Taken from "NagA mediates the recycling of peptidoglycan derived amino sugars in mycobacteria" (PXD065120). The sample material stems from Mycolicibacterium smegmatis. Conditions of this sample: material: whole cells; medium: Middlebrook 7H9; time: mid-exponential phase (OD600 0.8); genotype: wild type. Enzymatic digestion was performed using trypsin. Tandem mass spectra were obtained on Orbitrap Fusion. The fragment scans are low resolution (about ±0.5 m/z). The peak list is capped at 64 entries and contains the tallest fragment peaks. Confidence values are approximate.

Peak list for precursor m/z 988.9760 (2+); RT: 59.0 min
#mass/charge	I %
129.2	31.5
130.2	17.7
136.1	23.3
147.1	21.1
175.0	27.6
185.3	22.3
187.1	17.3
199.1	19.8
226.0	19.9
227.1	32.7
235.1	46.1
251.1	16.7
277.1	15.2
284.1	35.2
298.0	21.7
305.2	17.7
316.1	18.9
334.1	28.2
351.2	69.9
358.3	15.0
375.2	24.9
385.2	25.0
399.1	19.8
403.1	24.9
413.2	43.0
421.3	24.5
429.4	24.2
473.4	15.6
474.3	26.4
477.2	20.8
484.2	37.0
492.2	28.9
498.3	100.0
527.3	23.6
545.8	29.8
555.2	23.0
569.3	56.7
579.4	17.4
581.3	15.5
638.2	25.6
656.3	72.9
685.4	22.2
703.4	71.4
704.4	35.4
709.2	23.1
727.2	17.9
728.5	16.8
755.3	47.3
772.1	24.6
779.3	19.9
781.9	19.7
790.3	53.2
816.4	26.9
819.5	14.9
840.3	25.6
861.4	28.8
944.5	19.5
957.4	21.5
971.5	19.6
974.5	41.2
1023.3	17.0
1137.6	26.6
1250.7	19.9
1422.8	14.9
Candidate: PEGEAATAIYIASPEGDTGK
Match probability: 0.99
Formula: C85H133N21O33
Theoretical neutral mass: 1975.9375 Da
Precursor mass error: -0.0 ppm
Intensity explained: 50%
Cleavages seen: 15 of 19
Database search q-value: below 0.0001
Protein: Phosphate acetyltransferase (pta, I7FWZ7)
Protein positions: 2-21
Precursor neutral mass: 1975.937 Da
Order not shown by the fragments: P1-E2, P14-E15, G16-D17, T18-G19
Explained peaks:
129.2  y1-H2O
136.1  imm(Y)
147.1  y1
187.1  y2-NH3
199.1  a2
227.1  b2
284.1  b3
305.2  y3
385.2  a4
403.1  y4-NH3
413.2  b4
477.2  y5
484.2  b5
527.3  a6
555.2  b6
569.3  y11++
638.2  b7-H2O
656.3  b7
685.4  y7-H2O
703.4  y7
704.4  y7 isotope
727.2  b8
790.3  y8
861.4  y9
957.4  y10-NH3
974.5  y10
1137.6  y11
1250.7  y12
1422.8  y14